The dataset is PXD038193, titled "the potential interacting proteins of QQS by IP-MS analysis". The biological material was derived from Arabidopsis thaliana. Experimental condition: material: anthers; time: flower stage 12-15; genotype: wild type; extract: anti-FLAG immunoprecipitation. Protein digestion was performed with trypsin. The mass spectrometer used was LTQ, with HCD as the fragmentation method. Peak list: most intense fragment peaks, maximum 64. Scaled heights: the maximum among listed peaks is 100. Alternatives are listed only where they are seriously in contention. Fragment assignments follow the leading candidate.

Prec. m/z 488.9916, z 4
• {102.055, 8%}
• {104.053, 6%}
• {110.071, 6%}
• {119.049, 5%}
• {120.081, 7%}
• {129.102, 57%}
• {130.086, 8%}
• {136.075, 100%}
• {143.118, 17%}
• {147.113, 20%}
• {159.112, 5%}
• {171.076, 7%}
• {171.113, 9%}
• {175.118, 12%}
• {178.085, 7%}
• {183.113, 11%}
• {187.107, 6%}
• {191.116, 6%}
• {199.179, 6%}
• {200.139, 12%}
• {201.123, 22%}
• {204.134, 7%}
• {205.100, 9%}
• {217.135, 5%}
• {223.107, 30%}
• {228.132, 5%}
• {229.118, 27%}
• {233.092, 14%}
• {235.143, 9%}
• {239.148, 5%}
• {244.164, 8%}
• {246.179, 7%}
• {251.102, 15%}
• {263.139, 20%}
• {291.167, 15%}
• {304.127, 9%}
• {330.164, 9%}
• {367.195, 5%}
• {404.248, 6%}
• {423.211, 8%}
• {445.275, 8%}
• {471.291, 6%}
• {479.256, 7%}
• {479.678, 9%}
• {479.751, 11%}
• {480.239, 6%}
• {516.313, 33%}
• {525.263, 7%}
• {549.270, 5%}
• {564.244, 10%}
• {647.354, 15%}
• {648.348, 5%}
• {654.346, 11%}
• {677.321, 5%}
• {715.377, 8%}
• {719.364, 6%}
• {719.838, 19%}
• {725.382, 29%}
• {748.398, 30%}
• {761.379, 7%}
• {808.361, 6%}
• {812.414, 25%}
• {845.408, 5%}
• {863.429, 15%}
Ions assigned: 147.113: y(1); 525.263: y(5); 263.139: y(5)^2; 549.270: y(10)^2; 719.838: y(13)^2; 129.102: y(1)-H2O; 130.086: y(1)-NH3; 102.055: a(1); 136.075: Imm-Y
Proposed peptide: ESVAKPEDSKDIEGYGTK (tentative)
Probably co-isolated: LDTMAAQVK, 2+, precursor 488.76. Ions: 229.118: b(2); 246.179: y(2); 330.164: b(3); 445.275: y(4); 516.313: y(5); 647.354: y(6); 748.398: y(7); 863.429: y(8)